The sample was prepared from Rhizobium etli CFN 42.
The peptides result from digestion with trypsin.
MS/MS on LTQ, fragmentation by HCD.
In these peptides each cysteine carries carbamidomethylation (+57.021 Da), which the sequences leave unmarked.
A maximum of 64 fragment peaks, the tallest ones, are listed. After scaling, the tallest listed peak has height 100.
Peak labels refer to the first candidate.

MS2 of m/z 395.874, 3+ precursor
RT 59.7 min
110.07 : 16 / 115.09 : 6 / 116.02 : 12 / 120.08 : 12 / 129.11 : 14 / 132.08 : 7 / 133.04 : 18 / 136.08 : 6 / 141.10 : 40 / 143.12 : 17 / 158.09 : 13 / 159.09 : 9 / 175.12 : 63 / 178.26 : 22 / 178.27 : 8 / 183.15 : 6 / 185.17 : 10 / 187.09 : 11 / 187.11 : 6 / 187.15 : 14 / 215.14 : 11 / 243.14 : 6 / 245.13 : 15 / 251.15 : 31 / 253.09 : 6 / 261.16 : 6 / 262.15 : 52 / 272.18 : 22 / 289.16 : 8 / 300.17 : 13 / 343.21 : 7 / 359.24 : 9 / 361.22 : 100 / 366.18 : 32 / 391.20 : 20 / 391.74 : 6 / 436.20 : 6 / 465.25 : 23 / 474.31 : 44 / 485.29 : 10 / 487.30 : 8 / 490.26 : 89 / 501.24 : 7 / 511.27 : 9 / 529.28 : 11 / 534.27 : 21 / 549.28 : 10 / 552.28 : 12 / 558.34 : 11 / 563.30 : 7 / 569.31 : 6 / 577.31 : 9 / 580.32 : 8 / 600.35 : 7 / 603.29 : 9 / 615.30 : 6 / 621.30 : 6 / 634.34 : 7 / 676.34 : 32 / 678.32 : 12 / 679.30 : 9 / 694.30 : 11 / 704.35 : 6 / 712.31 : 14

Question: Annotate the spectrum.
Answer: 175.12 y1 +R, 262.15 y2 +S, 361.22 y3 +V, 474.31 y4 +L, 634.34 y5 +C, 251.15 b2 +LH, 366.18 b3 +D, 465.25 b4 +V, 552.28 b5 +S, 712.31 b6 +C, 158.09 y1-NH3, 245.13 y2-NH3, 343.21 y3-H2O, 534.27 b5-H2O, 694.30 b6-H2O, 187.11 internal VS, 253.09 internal HD, 110.07 imm. H, 133.04 imm. C(cam)

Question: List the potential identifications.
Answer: LHDVSCLVSR
Probability: 0.99
Next best: none found

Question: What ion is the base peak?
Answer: The signal at m/z 361.22 is annotated y3: the last 3 residues (VSR), charge 1+.

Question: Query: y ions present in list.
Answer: y1, y2, y3, y4 and y5.

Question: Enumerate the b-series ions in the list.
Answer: b2, b3, b4, b5 and b6.